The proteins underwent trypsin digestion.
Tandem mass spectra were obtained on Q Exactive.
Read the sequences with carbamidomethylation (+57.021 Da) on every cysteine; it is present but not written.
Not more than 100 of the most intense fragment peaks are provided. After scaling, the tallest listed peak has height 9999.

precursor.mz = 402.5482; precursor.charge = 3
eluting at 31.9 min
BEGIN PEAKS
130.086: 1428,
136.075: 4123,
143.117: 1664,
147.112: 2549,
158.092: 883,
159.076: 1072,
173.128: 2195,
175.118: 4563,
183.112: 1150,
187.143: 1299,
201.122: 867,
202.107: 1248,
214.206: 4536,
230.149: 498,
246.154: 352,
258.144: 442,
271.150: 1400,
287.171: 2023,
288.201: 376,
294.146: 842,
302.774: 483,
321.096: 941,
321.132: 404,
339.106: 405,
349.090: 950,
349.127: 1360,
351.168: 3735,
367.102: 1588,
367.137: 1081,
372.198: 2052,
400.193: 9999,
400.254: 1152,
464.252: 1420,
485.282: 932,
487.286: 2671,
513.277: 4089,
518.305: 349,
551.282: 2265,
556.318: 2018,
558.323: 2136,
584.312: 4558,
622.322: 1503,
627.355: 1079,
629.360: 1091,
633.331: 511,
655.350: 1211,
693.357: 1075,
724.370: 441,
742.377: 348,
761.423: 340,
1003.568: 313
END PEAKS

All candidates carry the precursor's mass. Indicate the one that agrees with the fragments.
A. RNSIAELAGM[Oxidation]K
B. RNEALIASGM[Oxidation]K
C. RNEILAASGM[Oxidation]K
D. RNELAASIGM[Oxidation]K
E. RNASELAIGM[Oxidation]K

(D)
Totals of matched b and y ions: 4 for A, 7 for B, 7 for C, 13 for D and 6 for E.

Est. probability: 99%
Interpreted peaks: 130.086: y1-NH3, 147.112: y1, 159.076: int. AS, 173.128: int. SI-CO, 183.112: int. SI-H2O, 201.122: int. SI, 230.149: y2-CH4SO, 258.144: int. SIG, 271.150: b2, 287.171: y3-CH4SO, 294.146: y2, 351.168: y3, 372.198: a3, 400.193: b3, 400.254: y4-CH4SO, 464.252: y4, 485.282: a4, 487.286: y5-CH4SO, 513.277: b4, 551.282: y5, 556.318: a5, 558.323: y6-CH4SO, 584.312: b5, 622.322: y6, 627.355: a6, 629.360: y7-CH4SO, 655.350: b6, 693.357: y7, 724.370: b7-H2O, 742.377: b7